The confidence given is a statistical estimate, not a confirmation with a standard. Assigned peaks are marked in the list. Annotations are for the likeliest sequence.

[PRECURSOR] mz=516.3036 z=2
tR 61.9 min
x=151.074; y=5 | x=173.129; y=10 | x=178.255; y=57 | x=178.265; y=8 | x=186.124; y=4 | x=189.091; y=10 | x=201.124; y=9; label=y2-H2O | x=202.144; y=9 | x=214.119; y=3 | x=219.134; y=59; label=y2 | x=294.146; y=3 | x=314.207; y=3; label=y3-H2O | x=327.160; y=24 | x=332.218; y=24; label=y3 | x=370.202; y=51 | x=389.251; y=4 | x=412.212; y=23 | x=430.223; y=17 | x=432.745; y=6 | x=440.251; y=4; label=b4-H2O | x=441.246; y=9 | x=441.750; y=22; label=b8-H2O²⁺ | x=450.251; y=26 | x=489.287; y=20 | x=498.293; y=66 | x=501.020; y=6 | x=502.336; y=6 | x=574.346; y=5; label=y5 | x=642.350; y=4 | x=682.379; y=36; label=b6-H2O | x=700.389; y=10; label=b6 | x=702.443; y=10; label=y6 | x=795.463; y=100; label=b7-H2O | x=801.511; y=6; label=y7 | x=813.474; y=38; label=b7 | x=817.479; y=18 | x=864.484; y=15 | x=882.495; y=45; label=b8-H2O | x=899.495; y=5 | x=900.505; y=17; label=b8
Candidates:
  ETVKEILSI (0.99)
Theoretical neutral mass: 1030.5910 Da; Organism: Homo sapiens; Neutral mass: 1030.593 Da

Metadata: Sample organism: Homo sapiens. Immunopeptidomics atlas of medulloblastoma: HLA class I and class II peptides were immunoprecipitated from tumors of patients and sequenced by LC-MS/MS to find tumor-associated antigens, compared against a benign immunopeptidome database and integrated with transcriptomic and epigenetic data. Each tumor gives HLA class I and, for some, class II eluates, often with repeated injections. Data were acquired on peptides that had not been treated with a protease. These are CID spectra acquired on Orbitrap Fusion Lumos.